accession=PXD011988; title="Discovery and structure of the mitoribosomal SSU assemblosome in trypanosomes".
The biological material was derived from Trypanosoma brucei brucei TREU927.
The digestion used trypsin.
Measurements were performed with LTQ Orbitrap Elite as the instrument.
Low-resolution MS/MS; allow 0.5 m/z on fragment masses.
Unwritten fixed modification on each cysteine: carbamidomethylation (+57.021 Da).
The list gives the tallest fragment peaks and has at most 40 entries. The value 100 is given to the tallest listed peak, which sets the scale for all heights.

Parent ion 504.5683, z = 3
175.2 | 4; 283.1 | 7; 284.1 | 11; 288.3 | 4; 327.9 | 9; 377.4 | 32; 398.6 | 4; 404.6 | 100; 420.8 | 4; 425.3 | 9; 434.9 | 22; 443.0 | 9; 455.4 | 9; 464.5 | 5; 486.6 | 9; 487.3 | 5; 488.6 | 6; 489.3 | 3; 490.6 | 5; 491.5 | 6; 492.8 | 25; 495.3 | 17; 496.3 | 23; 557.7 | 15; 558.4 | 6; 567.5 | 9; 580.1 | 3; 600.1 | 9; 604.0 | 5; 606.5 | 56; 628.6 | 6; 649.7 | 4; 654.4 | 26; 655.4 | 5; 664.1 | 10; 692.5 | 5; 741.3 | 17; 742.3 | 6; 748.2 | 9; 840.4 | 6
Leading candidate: QGDPDMDVSAAHIR 0.99
Monoisotopic mass: 1510.6834 Da; Error: -0.2 ppm; Backbone bonds with an ion: 12 of 13; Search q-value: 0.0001; Order not fixed by the main ion series: D5-M6
Interpreted peaks: y1 = 175.2 | b3-H2O = 283.1 | b3-NH3 or y5²⁺ = 284.1 | y2 = 288.3 | y6²⁺ = 327.9 | y7²⁺ = 377.4 | y11³⁺ = 404.6 | b8-H2O²⁺ = 420.8 | y3 = 425.3 | y8²⁺ = 434.9 | y12³⁺ = 443.0 | y9-H2O²⁺ = 491.5 | b5-H2O = 495.3 | y4 = 496.3 | y10²⁺ = 557.7 | y5 = 567.5 | y11²⁺ = 606.5 | y6 = 654.4 | y6 M+1 = 655.4 | y12²⁺ = 664.1 | y13²⁺ = 692.5 | b7-H2O = 741.3 | b7-H2O M+1 = 742.3 | b8-H2O = 840.4